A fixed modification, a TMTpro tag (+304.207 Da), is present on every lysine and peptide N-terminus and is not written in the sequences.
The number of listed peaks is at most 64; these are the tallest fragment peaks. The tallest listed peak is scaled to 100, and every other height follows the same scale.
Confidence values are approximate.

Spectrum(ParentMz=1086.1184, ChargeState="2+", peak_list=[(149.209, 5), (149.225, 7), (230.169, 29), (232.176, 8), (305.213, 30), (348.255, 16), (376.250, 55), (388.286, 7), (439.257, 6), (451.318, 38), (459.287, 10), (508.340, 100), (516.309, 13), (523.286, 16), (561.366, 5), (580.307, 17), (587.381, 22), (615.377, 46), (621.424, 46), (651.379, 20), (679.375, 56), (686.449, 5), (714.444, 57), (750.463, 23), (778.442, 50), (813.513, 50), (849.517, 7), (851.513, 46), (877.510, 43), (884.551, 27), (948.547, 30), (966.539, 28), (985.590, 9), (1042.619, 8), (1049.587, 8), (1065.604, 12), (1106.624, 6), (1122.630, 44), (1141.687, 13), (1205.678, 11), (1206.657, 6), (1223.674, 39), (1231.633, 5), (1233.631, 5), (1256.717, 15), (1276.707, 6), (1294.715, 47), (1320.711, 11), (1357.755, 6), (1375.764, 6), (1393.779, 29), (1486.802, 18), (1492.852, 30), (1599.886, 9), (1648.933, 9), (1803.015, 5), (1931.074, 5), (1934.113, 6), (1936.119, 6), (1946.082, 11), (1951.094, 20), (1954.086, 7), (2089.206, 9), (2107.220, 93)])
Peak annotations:
cleaved tag	305.213
a1	348.255
b1	376.250
y1	451.318
b2-CH4SO	459.287
y2	508.340
b3-CH4SO	516.309
b2	523.286
b3	580.307
b4-CH4SO	615.377
y3	621.424
a4	651.379
b4	679.375
b5-CH4SO	714.444
y4	750.463
b5	778.442
b6-CH4SO	813.513
a6	849.517
y5	851.513
b6	877.510
b7-CH4SO	884.551
b7	948.547
y6	966.539
b8-CH4SO	985.590
b9-CH4SO	1042.619
b8	1049.587
y7	1065.604
b9	1106.624
y8	1122.630
b10-CH4SO	1141.687
b10	1205.678
y9-NH3	1206.657
y9	1223.674
b11-CH4SO	1256.717
y10-H2O	1276.707
y10	1294.715
b11	1320.711
b12-CH4SO	1357.755
y11-H2O	1375.764
y11	1393.779
b13-CH4SO	1486.802
y12	1492.852
b14-CH4SO	1599.886
y14	1648.933
First choice: AM[Oxidation]GVVVATGVN[Deamidated]TEIGK
P(correct): 99%
Other contenders: nothing close
PTMs: oxidation on M2 and deamidation on N11 | Calculated monoisotopic mass: 2170.2165 Da | Mass error: +2.7 ppm | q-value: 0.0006 | Protein match: Sarcoplasmic/endoplasmic reticulum calcium ATPase 2 (Atp2a2, O55143) | Taxon: Mus musculus | Precursor neutral mass: 2170.222 Da

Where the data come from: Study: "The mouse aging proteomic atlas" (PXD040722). The sample is from Mus musculus. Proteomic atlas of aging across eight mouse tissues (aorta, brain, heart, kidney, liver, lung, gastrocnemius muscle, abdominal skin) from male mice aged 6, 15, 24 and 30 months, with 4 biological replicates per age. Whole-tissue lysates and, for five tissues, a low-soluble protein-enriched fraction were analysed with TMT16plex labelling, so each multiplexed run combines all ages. Sample details: strain: C57BL/6J; genotype: wild type; mixed in run: ages 6, 15, 24 and 30 months. Digestion: trypsin. The experiment used Orbitrap Fusion Lumos as its mass spectrometer.